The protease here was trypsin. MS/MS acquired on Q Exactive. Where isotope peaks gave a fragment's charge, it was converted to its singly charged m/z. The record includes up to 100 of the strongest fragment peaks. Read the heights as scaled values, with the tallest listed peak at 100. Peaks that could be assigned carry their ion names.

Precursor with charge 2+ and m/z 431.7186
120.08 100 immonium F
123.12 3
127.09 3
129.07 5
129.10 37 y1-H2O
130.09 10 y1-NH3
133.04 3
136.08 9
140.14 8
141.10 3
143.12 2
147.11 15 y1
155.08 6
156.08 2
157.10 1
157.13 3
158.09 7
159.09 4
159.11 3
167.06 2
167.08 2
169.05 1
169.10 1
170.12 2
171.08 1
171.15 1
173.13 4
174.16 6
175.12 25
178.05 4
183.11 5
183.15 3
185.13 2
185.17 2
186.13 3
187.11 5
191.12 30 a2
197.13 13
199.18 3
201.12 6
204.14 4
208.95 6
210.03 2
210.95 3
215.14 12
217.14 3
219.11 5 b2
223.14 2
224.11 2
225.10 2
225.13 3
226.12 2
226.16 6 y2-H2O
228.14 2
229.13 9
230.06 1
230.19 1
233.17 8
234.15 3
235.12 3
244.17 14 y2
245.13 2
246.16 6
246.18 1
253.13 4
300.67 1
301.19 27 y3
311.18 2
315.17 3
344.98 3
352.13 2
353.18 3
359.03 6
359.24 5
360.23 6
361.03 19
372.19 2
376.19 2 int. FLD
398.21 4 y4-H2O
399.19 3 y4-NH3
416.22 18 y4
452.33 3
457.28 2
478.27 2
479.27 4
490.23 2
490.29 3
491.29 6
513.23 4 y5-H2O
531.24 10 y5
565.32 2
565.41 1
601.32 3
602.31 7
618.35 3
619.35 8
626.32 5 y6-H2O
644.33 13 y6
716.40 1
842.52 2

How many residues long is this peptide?
Residues: 8.

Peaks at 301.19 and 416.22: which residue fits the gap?
A difference of 115.03 is observed; it matches asparagine (N) with deamidation, residue mass 115.03.

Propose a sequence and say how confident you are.
AFLDN(deam)GPK (0.99)